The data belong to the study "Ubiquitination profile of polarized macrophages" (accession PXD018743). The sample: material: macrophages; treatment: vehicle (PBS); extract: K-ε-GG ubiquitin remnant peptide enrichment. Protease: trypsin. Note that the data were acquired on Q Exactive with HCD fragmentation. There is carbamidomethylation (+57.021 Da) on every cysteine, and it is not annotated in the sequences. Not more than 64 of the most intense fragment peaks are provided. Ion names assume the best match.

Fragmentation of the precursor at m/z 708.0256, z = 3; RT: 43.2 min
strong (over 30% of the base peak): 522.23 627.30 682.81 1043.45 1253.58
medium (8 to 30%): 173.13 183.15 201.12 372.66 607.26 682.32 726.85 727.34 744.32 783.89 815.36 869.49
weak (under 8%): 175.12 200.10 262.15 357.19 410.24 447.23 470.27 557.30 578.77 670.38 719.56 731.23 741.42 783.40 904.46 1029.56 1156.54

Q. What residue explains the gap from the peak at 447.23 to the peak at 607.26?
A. gap=160.03; residue=cysteine (C) with carbamidomethylation; residue mass=160.03

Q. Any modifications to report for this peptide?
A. Yes. Present: a diglycine remnant of ubiquitin on K4.

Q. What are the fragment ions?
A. 175.12 = y1; 262.15 = y2; 447.23 = y4; 607.26 = y5; 744.32 = y6; 372.66 = y6++; 815.36 = y7; 1043.45 = y9; 522.23 = y9++; 1156.54 = y10; 578.77 = y10++; 1253.58 = y11; 627.30 = y11++; 726.85 = y13++; 783.40 = y14++; 904.46 = y15++; 201.12 = b2; 557.30 = b4; 670.38 = b5; 741.42 = b6; 869.49 = b7; 682.32 = y12-H2O++; 682.81 = y12-NH3++; 173.13 = a2; 200.10 = int AQ; 357.19 = int NK(+114.04); 410.24 = int LAQP; 470.27 = int LNK(+114.04)

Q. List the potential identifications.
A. SLNK(+114.04)LAQPLPMAHCANSR, probability 99%

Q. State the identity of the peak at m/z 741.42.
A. The identity of the m/z 741.42 peak is b6: the first 6 residues (SLNKLA), charge 1+.

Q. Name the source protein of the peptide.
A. E3 ubiquitin-protein transferase MAEA (Maea, Q4VC33), residues 320 to 337.

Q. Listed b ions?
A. b2, b4, b5, b6 and b7.